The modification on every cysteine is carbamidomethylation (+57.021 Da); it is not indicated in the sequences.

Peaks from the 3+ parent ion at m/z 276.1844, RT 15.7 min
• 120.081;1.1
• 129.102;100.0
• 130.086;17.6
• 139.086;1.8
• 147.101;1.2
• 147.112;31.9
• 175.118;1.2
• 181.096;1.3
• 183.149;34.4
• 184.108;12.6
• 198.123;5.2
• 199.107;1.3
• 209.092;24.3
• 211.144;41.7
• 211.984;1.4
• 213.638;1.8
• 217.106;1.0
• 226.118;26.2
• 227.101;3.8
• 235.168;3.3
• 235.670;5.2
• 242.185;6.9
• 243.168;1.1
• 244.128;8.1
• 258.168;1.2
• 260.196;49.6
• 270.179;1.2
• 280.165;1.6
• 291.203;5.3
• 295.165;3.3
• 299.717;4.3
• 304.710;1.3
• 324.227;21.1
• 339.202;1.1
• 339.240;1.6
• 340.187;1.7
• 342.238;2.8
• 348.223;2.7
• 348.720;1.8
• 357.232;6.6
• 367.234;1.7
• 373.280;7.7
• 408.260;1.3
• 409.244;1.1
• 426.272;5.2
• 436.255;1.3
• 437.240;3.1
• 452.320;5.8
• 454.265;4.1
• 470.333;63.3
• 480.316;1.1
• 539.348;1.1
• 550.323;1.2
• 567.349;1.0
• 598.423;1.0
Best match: IDKPILK (confidence 0.99)
Modifications: none; Chemical formula: C39H71N9O10; Theoretical neutral mass: 825.5324 Da; Precursor mass error: -1.2 ppm; Explained intensity: 65%
What each peak is: y1-H2O 129.102, y1-NH3 130.086, y1 147.112, y4 2+ 235.670, y2-H2O 242.185, y2-NH3 243.168, y2 260.196, parent-H2O 3+ 270.179, y5-NH3 2+ 291.203, y5 2+ 299.717, internal PIL 324.227, b3-H2O 339.202, internal KPI 339.240, b3-NH3 340.187, y6-H2O 2+ 348.223, y6-NH3 2+ 348.720, y6 2+ 357.232, y3 373.280, a4 426.272, b4-H2O 436.255, b4-NH3 437.240, y4-H2O 452.320, b4 454.265, y4 470.333, b5-NH3 550.323, b5 567.349, y5 598.423

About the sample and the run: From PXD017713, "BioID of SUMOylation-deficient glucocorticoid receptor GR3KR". The sample analysed here came from Homo sapiens. Experimental condition: strain: Flp-In 293 T-REx; material: cells; genotype: BirA*-GR3KR SUMOylation-deficient glucocorticoid receptor (K277,293,703R), tetracycline-inducible; treatment: vehicle (ethanol); time: 6 h; extract: Strep-Tactin biotin pull-down. Digestion was done with trypsin. Acquisition: HCD on LTQ Orbitrap Elite.